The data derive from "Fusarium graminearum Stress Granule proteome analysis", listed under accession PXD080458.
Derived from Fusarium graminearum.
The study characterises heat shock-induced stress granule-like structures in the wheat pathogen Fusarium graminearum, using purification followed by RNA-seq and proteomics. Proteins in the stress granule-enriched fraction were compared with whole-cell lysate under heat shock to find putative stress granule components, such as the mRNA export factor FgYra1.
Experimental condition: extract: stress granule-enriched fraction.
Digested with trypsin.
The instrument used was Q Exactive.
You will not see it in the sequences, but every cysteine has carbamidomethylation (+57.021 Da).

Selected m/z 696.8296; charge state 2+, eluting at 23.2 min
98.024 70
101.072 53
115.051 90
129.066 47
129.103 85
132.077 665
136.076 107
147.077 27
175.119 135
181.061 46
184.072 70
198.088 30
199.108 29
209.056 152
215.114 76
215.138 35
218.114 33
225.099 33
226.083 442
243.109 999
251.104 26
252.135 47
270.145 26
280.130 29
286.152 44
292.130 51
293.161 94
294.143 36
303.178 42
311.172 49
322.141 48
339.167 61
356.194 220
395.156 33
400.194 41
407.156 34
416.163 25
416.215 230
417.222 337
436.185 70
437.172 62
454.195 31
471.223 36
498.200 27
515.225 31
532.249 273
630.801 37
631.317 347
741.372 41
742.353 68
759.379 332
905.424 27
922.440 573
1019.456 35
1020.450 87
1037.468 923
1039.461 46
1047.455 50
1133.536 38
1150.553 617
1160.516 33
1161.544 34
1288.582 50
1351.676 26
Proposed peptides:
1. NQIDYQVDNQR	99%
Mods: none | Calculated monoisotopic mass: 1391.6430 Da | Organism: Gibberella zeae | Precursor neutral mass: 1391.645 Da | Residues whose order the peaks leave open: N1-Q2
Annotation:
98.024 70 unassigned
101.072 53 imm Q
115.051 90 unassigned
129.066 47 unassigned
129.103 85 unassigned
132.077 665 unassigned
136.076 107 imm Y
147.077 27 unassigned
175.119 135 y1
181.061 46 unassigned
184.072 70 unassigned
198.088 30 unassigned
199.108 29 unassigned
209.056 152 unassigned
215.114 76 a2
215.138 35 unassigned
218.114 33 unassigned
225.099 33 b2-H2O
226.083 442 b2-NH3
243.109 999 b2
251.104 26 unassigned
252.135 47 unassigned
270.145 26 unassigned
280.130 29 unassigned
286.152 44 y2-NH3
292.130 51 int YQ
293.161 94 unassigned
294.143 36 unassigned
303.178 42 y2
311.172 49 unassigned
322.141 48 unassigned
339.167 61 b3-NH3
356.194 220 b3
395.156 33 unassigned
400.194 41 y3-NH3
407.156 34 int DYQ
416.163 25 unassigned
416.215 230 unassigned
417.222 337 y3
436.185 70 unassigned
437.172 62 unassigned
454.195 31 b4-NH3
471.223 36 b4
498.200 27 unassigned
515.225 31 y4-NH3
532.249 273 y4
630.801 37 y10-H2O²⁺
631.317 347 y5
741.372 41 y6-H2O
742.353 68 y6-NH3
759.379 332 y6
905.424 27 unassigned
922.440 573 y7
1019.456 35 y8-H2O
1020.450 87 y8-NH3
1037.468 923 y8
1039.461 46 unassigned
1047.455 50 unassigned
1133.536 38 y9-NH3
1150.553 617 y9
1160.516 33 unassigned
1161.544 34 unassigned
1288.582 50 unassigned
1351.676 26 unassigned